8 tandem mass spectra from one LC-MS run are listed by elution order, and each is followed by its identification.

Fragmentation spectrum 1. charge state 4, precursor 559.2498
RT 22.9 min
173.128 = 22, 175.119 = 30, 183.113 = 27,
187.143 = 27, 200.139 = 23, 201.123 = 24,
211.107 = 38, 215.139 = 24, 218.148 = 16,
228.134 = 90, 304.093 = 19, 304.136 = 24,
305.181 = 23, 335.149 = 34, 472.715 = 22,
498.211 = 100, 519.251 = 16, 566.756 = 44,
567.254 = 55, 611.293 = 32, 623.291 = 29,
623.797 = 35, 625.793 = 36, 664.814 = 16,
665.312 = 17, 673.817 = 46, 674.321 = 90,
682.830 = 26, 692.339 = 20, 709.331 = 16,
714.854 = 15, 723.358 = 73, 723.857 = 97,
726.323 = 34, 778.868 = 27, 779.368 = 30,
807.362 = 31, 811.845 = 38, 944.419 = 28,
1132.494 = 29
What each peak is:
175.119  y1 +R
335.149  y2 +C[Carbamidomethyl]
498.211  y3 +Y
611.293  y4 +L
726.323  y5 +D
625.793  b12 2+
674.321  b13 2+ +P
811.845  b15 2+ +C[Carbamidomethyl]D
665.312  b13-H2O 2+
Sequences that fit:
- KLEGSSAYYHGGPC[Carbamidomethyl]DLYC[Carbamidomethyl]R at M+1, fairly confident
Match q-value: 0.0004
Order taken from the database: K1-G12

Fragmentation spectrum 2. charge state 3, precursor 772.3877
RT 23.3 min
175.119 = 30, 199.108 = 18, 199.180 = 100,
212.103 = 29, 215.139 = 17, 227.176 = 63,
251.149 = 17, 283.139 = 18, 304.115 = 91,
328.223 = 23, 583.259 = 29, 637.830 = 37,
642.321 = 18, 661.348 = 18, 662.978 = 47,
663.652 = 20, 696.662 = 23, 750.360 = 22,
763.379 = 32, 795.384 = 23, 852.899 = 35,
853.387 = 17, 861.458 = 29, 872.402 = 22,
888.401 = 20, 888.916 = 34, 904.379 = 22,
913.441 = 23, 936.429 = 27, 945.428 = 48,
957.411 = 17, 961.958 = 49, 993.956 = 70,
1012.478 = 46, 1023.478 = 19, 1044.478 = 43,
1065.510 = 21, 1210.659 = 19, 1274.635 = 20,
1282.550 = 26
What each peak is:
175.119  y1 +R
936.429  y8
1274.635  y11 +PIK
637.830  y11 2+
795.384  y14 2+ +ADE
852.899  y15 2+ +D
888.401  y16 2+ +A
945.428  y17 2+ +N
993.956  y18 2+ +P
662.978  y18 3+
1044.478  y19 2+ +T
696.662  y19 3+
227.176  b2 +LI
328.223  b3 +T
1210.659  y11-CH4SO
763.379  y14-CH4SO 2+
913.441  y17-CH4SO 2+
961.958  y18-CH4SO 2+
1023.478  b10-NH3
199.180  a2
199.108  internal TP
212.103  internal PN
215.139  internal IT
283.139  internal PNA
Sequences that fit:
- LITPNADADEPIKEQQM[Oxidation]AASR at M+1, fairly confident
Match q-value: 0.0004
Order taken from the database: A8-E10, P11-K13, E14-S20

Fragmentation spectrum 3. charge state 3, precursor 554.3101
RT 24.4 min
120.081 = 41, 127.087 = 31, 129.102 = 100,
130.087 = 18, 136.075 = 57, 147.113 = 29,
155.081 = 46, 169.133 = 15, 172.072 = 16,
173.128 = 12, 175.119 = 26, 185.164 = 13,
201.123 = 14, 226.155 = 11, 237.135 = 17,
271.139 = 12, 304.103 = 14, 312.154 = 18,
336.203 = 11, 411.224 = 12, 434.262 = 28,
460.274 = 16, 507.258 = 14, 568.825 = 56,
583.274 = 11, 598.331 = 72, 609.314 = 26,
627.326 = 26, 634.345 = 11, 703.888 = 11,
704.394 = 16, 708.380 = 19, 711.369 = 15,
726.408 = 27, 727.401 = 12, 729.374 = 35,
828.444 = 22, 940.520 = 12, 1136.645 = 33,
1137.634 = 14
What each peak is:
175.119  y1 +R
598.331  y6
940.520  y9 +DVK
1136.645  y11 +PV
568.825  y11 2+
703.888  y14 2+ +GNV
155.081  b2 +GP
507.258  b6-NH3
127.087  a2
226.155  a3
271.139  internal VGN
312.154  internal PVD
411.224  internal VPVD
704.394  y14 2+ M+1
Sequences that fit:
- GPVGNVPVDVKPTAPGR at M+1, fairly confident
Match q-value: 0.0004
Order taken from the database: G1-P2, G4-V6, P7-V8, D9-K11, P12-G16

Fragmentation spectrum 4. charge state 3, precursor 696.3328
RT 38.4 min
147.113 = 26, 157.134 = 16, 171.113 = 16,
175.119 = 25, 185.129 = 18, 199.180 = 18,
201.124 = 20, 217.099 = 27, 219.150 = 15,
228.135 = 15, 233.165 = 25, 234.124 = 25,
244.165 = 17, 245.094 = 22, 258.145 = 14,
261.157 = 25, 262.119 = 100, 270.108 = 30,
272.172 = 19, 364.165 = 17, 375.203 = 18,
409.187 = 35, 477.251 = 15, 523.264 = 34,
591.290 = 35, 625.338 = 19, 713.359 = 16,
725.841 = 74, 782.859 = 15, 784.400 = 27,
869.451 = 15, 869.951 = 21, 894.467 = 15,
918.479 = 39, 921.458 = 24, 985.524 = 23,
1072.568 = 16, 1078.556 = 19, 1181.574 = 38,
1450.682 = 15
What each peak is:
147.113  y1 +K
713.359  y5
784.400  y6 +A
921.458  y7 +H
1181.574  y9 +PY
591.290  y9 2+
1450.682  y12 +PGD
725.841  y12 2+
782.859  y13 2+ +N
262.119  b2 +FN
409.187  b3 +F
258.145  y2-NH3
245.094  b2-NH3
234.124  a2
228.135  internal LN
233.165  internal FL-CO
261.157  internal FL
270.108  internal PGD
375.203  internal NFL
Sequences that fit:
- FNFLNPGDPYHAYFQQK at M+1, confident
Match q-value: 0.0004
Order taken from the database: F1-N2, P6-D8, P9-Y10, Y13-Q16

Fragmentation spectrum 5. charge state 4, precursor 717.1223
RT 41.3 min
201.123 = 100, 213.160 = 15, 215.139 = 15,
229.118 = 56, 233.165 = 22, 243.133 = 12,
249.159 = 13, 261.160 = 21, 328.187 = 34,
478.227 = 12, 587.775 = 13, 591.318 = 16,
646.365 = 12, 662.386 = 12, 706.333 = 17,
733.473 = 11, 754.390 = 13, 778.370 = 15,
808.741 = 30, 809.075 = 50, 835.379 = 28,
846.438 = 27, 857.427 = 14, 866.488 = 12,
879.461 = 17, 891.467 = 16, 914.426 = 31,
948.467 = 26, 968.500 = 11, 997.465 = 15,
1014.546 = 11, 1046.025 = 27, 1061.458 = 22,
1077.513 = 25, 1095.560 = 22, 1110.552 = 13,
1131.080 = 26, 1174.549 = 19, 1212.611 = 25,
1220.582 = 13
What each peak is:
478.227  y4
591.318  y5 +L
706.333  y6 +D
835.379  y7 +E
948.467  y8 +L
1077.513  y9 +E
1046.025  y18 2+
1095.560  y19 2+ +V
1131.080  y20 2+ +A
754.390  y20 3+
1212.611  y21 2+ +Y
808.741  y21 3+
846.438  y22 3+ +I
879.461  y23 3+ +V
229.118  b2 +DI
328.187  b3 +V
201.123  a2
213.160  internal IV
215.139  internal LT
243.133  internal EL
809.075  y21 3+ M+1
Sequences that fit:
- DIVIYAVGVRPYSPEKELEDLTSDR at M+1, confident
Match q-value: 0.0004
Order taken from the database: D1-I2, G8-K16, T22-R25

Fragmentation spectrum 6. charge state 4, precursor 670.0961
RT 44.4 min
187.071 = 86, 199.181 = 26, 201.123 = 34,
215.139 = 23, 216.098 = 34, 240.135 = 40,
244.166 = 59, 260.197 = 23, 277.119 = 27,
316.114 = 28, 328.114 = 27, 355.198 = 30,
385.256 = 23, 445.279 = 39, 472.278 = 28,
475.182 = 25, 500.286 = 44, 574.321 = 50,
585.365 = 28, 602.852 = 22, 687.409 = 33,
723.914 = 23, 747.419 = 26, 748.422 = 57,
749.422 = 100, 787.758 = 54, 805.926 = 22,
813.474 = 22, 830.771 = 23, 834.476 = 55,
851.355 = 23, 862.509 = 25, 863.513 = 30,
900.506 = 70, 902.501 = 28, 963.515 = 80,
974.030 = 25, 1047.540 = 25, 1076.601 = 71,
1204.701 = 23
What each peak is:
260.197  y2 +LK
445.279  y4 +GQ
574.321  y5 +E
687.409  y6 +L
834.476  y7 +F
963.515  y8 +E
1076.601  y9 +L
1204.701  y10 +K
602.852  y10 2+
723.914  y12 2+ +LE
787.758  y20 3+
830.771  y21 3+ +E
187.071  b2 +DA
316.114  b3 +E
277.119  internal EF
Sequences that fit:
- DAESAEKEQELLEKLEFLEGQLK at M+1, fairly confident
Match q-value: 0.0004
Order taken from the database: D1-A2, S4-L11, L12-E13, G20-Q21, L22-K23

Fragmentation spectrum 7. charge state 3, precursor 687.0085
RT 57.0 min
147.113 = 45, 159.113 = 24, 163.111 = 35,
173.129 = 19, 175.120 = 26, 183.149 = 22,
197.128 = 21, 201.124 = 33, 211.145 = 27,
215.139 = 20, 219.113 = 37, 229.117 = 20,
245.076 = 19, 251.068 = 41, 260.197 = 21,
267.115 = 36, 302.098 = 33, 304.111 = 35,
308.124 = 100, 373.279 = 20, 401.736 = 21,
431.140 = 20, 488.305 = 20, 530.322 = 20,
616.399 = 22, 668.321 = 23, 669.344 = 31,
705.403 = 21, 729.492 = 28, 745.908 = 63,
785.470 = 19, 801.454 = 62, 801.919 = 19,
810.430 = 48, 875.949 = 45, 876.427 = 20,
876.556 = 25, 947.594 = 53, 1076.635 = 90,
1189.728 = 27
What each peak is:
147.113  y1 +K
260.197  y2 +L
373.279  y3 +L
488.305  y4 +D
616.399  y5 +K
729.492  y6 +L
876.556  y7 +F
947.594  y8 +A
1076.635  y9 +E
1189.728  y10 +I
745.908  y13 2+ +GDE
810.430  y14 2+ +E
875.949  y15 2+ +M
308.124  b3 +SGY
801.919  y14-NH3 2+
201.124  internal DL-CO
219.113  internal AF
229.117  internal DL
245.076  internal DE
302.098  internal EGD
431.140  internal EGDE
Sequences that fit:
- SGYMEGDEIEAFLKDLLK at M+1, confident
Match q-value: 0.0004
Order taken from the database: S1-Y3, G6-E8

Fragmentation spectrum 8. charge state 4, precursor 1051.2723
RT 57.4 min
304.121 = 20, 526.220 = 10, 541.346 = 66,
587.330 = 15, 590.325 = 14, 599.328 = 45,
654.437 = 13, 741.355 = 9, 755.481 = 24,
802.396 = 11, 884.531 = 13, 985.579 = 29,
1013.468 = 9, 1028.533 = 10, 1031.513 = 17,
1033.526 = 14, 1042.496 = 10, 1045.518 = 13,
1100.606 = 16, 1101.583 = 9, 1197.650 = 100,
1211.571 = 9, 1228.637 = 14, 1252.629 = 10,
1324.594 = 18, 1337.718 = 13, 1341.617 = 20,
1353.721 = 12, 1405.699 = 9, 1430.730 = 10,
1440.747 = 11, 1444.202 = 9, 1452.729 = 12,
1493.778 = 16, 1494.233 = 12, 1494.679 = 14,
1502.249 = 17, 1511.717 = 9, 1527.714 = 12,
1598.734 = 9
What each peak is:
541.346  y5
654.437  y6 +I
755.481  y7 +T
884.531  y8 +E
985.579  y9 +T
1100.606  y10 +D
1197.650  y11 +P
599.328  y11 2+
1353.721  y13 +GV
1440.747  y14 +S
1341.617  b12
1527.714  b13 +W
1598.734  b14 +A
1502.249  b27 2+
590.325  y11-H2O 2+
1324.594  b12-NH3
1444.202  b26-NH3 2+
Sequences that fit:
- QLHDAGEDFTNLWAFTELLESVDKSGVPDTETIPVGLR at M+2, fairly confident
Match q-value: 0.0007
Order taken from the database: Q1-L12, F15-K24, G26-V27, P34-R38

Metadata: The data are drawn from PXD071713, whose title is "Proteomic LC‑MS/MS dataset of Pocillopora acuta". Biological source: Pocillopora acuta. Sample conditions: material: whole larvae (pool of 10); time: stage 4 settler. The peptides result from digestion with trypsin. The mass spectrometer used was Q Exactive HF, with HCD as the fragmentation method.